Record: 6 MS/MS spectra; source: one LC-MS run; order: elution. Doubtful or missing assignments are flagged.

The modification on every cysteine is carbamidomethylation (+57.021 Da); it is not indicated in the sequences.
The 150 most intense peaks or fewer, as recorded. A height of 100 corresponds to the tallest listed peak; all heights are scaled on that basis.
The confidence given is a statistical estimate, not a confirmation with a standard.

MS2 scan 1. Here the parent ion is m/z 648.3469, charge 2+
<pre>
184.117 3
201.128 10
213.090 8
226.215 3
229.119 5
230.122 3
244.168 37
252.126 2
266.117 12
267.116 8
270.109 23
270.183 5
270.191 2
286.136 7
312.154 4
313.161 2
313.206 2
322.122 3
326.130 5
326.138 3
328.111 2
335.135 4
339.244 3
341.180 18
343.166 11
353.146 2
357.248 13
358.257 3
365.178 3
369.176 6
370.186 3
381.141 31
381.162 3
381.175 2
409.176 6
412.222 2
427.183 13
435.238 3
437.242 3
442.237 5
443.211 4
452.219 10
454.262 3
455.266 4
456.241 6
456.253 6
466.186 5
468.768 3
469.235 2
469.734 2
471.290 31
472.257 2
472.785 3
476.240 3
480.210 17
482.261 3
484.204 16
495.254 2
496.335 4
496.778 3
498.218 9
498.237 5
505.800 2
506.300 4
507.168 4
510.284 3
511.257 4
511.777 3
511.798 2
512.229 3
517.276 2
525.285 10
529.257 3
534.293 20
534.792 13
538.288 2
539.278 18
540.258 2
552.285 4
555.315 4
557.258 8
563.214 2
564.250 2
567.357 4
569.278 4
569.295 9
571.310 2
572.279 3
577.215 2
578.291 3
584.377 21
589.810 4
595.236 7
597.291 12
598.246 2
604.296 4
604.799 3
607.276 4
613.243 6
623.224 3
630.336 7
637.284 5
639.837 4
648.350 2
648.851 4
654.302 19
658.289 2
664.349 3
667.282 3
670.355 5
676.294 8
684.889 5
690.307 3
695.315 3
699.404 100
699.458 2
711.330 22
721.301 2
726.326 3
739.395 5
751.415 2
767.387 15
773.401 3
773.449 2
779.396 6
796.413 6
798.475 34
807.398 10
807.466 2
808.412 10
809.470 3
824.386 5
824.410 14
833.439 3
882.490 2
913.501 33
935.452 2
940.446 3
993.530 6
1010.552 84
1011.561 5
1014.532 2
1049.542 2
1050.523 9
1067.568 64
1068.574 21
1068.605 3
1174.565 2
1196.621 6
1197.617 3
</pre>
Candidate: not identified

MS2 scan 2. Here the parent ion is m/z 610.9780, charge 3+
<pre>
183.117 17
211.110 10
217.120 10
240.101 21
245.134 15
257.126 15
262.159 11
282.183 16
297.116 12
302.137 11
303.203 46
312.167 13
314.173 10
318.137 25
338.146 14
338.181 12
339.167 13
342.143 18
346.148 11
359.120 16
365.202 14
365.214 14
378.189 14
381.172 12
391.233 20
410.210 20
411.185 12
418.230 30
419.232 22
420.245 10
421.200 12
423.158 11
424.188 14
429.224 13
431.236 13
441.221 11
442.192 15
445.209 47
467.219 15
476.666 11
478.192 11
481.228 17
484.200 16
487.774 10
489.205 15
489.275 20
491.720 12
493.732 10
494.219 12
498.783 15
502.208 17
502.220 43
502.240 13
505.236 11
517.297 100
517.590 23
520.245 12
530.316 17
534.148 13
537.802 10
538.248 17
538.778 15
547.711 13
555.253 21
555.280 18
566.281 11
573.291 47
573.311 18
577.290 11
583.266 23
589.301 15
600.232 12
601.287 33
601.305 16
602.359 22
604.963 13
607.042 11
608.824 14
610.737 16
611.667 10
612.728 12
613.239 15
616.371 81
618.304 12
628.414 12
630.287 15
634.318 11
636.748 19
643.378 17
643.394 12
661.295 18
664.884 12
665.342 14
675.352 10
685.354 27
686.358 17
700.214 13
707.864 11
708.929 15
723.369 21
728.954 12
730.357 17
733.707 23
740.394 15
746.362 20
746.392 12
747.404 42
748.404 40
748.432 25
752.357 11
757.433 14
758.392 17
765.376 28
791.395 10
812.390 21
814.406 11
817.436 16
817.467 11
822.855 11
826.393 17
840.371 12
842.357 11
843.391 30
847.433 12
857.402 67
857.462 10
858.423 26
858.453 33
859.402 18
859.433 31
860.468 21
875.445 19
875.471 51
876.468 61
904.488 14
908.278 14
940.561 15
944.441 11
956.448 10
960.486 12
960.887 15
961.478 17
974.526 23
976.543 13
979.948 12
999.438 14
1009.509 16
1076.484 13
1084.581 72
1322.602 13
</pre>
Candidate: [Formyl]-LGSSEVQQVQMVVDGVK - moderate; LGS[Formyl]SEVQQVQMVVDGVK - very weak; LGSS[Formyl]EVQQVQMVVDGVK - very weak
Labelled peaks (top candidate): 303.20: y3+; 314.17: VVD internal; 365.20: y7-H2O++; 418.23: y4+; 429.22: y8-H2O++; 484.20: b5-H2O+; 487.77: y9++; 502.22: b5+; 517.30: y5+; 573.29: a6+; 583.27: b6-H2O+; 601.29: b6+; 616.37: y6+; 747.40: y7+; 748.40: y7+ isotope; 840.37: b8-NH3+; 857.40: b8+; 857.46: y8-H2O+; 858.45: y8-NH3+; 875.47: y8+; 974.53: y9+; 1084.58: y10-H2O+

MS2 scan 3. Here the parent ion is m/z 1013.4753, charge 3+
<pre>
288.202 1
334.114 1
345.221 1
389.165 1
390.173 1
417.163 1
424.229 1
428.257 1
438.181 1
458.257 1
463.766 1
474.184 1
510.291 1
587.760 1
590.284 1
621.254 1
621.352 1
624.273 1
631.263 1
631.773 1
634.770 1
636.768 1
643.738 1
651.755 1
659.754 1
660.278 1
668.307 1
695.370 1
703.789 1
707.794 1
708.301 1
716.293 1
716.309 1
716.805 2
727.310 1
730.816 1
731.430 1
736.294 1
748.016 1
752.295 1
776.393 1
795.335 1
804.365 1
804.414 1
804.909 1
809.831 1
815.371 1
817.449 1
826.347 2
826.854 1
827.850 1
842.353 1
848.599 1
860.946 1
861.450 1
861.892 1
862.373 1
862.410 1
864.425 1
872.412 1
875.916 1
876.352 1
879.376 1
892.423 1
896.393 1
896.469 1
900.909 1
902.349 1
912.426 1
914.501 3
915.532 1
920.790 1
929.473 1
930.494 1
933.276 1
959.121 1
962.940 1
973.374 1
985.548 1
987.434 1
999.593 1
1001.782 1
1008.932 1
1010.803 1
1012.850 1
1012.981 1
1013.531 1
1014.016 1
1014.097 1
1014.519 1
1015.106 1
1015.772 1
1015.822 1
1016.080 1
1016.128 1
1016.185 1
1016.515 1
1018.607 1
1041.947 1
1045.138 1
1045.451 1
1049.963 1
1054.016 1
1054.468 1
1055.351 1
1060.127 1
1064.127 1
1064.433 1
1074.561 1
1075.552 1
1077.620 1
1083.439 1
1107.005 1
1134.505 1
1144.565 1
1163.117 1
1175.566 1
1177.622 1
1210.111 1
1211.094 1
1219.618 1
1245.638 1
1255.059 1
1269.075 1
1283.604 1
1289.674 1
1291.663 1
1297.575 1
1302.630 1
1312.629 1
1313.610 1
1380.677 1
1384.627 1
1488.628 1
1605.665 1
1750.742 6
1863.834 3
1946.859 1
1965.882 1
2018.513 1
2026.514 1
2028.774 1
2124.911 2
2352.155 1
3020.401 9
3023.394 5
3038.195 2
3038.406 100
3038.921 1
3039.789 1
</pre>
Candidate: [Formyl]-HNHGFMWNEHLGYVLTCPSNLGTGLR - very weak
Labelled peaks: 288.20: y2+; 345.22: y3+; 389.17: a3+; 417.16: b3+; 428.26: y4-H2O+; 474.18: b4+; 621.25: b5+; 659.75: b10++; 707.79: b11-NH3++; 708.30: b11-NH3++ isotope; 716.31: b11++; 736.29: b12-NH3++; 752.30: b6+; 804.41: y15++; 804.91: y15++ isotope; 817.45: y8+; 826.35: b13++; 826.85: b13++ isotope; 860.95: y16++; 861.45: y16++ isotope; 914.50: y9+; 929.47: y17++; 1175.57: y11+; 1302.63: y23-H2O++; 1488.63: b12+; 1750.74: b14+; 1863.83: b15+; 1946.86: b16-H2O+; 2124.91: b17+; 3038.41: prec+

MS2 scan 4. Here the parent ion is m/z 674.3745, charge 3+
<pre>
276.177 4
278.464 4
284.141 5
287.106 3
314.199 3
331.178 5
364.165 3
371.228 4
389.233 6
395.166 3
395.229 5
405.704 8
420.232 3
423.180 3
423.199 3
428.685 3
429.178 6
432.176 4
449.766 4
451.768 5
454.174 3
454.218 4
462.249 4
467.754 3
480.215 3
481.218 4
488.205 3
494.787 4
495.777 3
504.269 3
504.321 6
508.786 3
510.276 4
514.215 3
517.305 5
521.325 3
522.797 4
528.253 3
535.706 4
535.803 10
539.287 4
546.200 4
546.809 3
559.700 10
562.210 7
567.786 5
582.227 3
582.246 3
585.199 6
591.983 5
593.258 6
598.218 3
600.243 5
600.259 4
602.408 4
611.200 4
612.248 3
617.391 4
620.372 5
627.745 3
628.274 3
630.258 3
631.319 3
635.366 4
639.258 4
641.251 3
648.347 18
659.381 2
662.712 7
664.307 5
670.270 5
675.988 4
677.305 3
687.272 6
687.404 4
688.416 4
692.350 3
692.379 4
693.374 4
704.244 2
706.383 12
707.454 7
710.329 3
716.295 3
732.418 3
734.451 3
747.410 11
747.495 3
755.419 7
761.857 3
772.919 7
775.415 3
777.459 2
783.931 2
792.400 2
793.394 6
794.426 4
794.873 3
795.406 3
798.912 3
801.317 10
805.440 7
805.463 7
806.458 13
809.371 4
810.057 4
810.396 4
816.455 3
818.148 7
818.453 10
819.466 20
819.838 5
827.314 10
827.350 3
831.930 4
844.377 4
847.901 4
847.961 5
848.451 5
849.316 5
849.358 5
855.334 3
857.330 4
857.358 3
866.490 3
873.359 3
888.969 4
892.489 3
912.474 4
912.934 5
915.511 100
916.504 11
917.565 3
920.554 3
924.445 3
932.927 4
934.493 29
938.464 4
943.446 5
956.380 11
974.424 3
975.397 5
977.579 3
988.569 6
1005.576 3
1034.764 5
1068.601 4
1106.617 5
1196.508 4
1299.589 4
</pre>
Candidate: LVIGHN[Deamidated]GLLSTPAVSCIIR - moderate
Labelled peaks: 371.23: GLLS internal; 423.20: IGHN[Deamidated] internal; 494.79: b10-NH3++; 508.79: y9++; 631.32: y5-NH3+; 635.37: b6+; 648.35: y5+; 687.40: b14++; 692.38: b7+; 747.41: y6+; 805.46: b8+; 818.45: y7+; 848.45: y16++; 915.51: y8+; 977.58: a10+; 988.57: b10-NH3+; 1005.58: b10+; 1106.62: b11+

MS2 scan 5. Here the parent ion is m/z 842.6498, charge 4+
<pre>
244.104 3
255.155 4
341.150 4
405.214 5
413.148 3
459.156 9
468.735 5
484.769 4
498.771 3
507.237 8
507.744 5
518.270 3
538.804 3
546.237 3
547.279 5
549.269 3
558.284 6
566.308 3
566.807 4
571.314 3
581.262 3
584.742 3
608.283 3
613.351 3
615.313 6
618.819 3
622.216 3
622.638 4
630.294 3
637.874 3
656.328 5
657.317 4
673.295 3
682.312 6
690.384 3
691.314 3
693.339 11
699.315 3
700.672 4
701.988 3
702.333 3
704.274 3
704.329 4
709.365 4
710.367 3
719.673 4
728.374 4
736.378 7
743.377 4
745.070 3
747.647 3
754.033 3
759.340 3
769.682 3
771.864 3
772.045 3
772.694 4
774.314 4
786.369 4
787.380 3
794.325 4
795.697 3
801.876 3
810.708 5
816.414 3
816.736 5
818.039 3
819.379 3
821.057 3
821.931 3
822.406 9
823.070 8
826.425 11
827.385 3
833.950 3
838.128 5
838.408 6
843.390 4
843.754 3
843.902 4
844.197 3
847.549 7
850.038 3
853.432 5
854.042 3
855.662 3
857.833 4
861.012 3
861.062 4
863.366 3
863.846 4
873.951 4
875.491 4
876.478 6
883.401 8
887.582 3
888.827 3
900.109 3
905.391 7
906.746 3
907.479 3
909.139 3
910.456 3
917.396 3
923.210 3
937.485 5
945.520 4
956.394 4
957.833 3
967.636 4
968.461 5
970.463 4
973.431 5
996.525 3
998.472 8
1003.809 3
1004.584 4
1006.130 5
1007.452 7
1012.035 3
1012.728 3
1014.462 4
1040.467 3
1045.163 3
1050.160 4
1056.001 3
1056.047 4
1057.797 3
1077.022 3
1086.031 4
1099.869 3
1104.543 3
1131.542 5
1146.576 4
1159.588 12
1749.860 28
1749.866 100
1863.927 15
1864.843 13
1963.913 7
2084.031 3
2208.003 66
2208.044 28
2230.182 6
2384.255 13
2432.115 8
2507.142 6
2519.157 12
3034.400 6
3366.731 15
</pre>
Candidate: GYIANLGHGLYPDMDPENVGAFVEAVHTHSR as its M+1 isotope - strong
Molecular formula: C149H220N42O46S
Bonds covered: 11 of 30
Labelled peaks: 405.21: b4+; 459.16: PDMD internal; 468.74: y8++; 498.77: b10++; 518.27: y9++; 615.31: b6-NH3+; 704.33: y19+++; 736.38: y6+; 787.38: y29++++; 826.43: b8+; 996.53: b10+; 998.47: y18++; 1159.59: b11+; 1749.87: y16+; 2208.00: y20+

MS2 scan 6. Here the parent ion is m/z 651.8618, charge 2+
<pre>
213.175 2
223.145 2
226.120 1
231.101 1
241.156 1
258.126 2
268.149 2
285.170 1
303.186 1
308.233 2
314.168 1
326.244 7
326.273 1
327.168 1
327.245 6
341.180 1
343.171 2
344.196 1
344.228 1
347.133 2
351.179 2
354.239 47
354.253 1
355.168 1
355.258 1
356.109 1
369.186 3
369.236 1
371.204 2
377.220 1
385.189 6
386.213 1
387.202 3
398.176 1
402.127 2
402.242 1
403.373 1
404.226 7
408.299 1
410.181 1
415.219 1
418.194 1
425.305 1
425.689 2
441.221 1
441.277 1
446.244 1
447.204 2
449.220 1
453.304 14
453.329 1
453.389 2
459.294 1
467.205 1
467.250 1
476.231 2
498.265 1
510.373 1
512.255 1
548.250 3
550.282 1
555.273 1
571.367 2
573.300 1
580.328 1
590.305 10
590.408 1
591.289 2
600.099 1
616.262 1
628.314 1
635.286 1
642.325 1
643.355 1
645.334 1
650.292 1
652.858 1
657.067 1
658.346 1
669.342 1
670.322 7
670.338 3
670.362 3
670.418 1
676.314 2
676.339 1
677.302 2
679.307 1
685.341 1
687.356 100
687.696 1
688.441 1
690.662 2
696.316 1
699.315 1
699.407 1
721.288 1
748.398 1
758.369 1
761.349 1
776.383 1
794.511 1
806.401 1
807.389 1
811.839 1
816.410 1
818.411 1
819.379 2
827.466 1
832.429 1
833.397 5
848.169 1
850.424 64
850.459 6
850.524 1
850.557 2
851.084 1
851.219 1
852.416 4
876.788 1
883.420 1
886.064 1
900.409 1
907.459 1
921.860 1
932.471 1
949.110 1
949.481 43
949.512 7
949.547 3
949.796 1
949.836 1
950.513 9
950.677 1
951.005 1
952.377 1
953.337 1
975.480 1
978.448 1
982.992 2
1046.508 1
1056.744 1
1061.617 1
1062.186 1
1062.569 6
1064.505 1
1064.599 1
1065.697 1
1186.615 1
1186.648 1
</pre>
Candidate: [Formyl]-VLIVYPWTQR - strong
Molecular formula: C63H95N15O15
Precursor error: -3.2 ppm
Bonds covered: 6 of 9
Labelled peaks: 223.15: b2-H2O+; 241.16: b2+; 285.17: y2-H2O+; 326.24: a3+; 354.24: b3+; 385.19: PWT internal; 386.21: y3-H2O+; 387.20: y3-NH3+; 404.23: y3+; 447.20: YPW internal; 453.30: b4+; 548.25: YPWT internal; 590.31: y4+; 643.36: prec-NH3++; 669.34: y5-H2O+; 670.34: y5-NH3+; 687.36: y5+; 833.40: y6-NH3+; 850.42: y6+; 932.47: y7-NH3+; 949.48: y7+; 1062.57: y8+

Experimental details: Cleavage enzyme: trypsin. Source instrument: timsTOF Pro.